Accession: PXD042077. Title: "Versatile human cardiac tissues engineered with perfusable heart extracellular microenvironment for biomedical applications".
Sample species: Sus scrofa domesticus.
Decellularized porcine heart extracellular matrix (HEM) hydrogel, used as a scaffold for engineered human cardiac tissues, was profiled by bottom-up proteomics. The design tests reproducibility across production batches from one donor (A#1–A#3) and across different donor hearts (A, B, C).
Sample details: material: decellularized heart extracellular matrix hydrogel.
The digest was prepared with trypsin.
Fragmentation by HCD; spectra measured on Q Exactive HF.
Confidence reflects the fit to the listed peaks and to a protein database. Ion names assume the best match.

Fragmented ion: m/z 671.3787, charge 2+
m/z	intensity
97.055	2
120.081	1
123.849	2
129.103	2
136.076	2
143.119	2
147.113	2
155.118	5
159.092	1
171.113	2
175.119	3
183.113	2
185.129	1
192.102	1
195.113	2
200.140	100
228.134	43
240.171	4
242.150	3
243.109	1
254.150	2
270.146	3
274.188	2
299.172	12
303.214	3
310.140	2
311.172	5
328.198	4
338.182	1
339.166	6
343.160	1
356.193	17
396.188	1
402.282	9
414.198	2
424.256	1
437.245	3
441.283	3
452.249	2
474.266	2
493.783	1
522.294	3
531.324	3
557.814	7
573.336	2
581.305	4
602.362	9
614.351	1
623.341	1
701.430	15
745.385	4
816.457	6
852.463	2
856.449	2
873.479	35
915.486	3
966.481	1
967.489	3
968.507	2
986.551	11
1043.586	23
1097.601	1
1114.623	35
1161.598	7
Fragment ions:
- 147.11: y1
- 303.21: y2
- 402.28: y3
- 531.32: y4
- 602.36: y5
- 701.43: y6
- 816.46: y7
- 873.48: y8
- 437.25: y8^2
- 493.78: y9^2
- 1043.59: y10
- 522.29: y10^2
- 1114.62: y11
- 557.81: y11^2
- 614.35: y12^2
- 228.13: b2
- 299.17: b3
- 356.19: b4
- 129.10: y1-18
- 856.45: y8-17
- 1097.60: y11-17
- 338.18: b4-18
- 200.14: a2
- 328.20: a4
- 143.12: GL-28 internal
- 171.11: GL internal
- 185.13: LA internal
- 242.15: LAG internal
- 343.16: GLGD internal
Leading candidate: (cam)-GLAGLGDVAEVRK (confidence 0.70)